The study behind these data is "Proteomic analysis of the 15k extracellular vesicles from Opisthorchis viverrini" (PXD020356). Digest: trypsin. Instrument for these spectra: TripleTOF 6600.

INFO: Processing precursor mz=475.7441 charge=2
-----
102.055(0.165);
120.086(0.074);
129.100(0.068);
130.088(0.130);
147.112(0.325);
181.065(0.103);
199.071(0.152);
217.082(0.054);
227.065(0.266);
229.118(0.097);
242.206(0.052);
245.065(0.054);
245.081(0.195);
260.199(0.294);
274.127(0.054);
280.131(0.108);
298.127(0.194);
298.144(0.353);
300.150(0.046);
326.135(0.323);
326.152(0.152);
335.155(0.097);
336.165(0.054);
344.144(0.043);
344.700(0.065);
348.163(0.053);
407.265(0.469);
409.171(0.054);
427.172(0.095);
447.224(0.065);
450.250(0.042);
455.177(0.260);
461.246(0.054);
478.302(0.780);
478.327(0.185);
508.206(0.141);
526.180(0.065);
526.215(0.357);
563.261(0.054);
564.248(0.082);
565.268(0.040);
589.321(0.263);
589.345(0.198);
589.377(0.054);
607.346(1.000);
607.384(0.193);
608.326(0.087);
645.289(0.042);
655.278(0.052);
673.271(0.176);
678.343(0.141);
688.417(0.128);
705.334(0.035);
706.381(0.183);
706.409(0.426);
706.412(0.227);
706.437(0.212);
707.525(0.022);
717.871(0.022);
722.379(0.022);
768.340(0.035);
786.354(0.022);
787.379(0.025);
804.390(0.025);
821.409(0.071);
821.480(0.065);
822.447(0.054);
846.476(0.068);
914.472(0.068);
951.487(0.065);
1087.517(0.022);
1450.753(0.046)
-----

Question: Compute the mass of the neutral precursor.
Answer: From (m/z − 1.00728) × 2 we get 949.474 Da.

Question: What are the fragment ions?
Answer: 147.11 = y1 +K | 260.20 = y2 +I | 407.27 = y3 +F | 478.30 = y4 +A | 607.35 = y5 +E | 706.41 = y6 +V | 245.08 = b2 +ED | 344.14 = b3 +V | 804.39 = b7 | 130.09 = y1-NH3 | 589.35 = y5-H2O | 344.70 = y6-H2O++ | 227.07 = b2-H2O | 326.14 = b3-H2O | 455.18 = b4-H2O | 526.22 = b5-H2O | 673.27 = b6-H2O | 786.35 = b7-H2O | 102.06 = a1 | 217.08 = a2 | 229.12 = internal VE | 447.22 = internal VEAF

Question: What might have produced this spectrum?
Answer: {"EDVEAFIK": "very strong, 99%"}

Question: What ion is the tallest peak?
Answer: You are looking at y5 at m/z 607.346, which corresponds to the last 5 residues (EAFIK), charge 1+.

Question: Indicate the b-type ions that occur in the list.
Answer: b2, b3 and b7.

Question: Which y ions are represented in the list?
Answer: y1, y2, y3, y4, y5 and y6.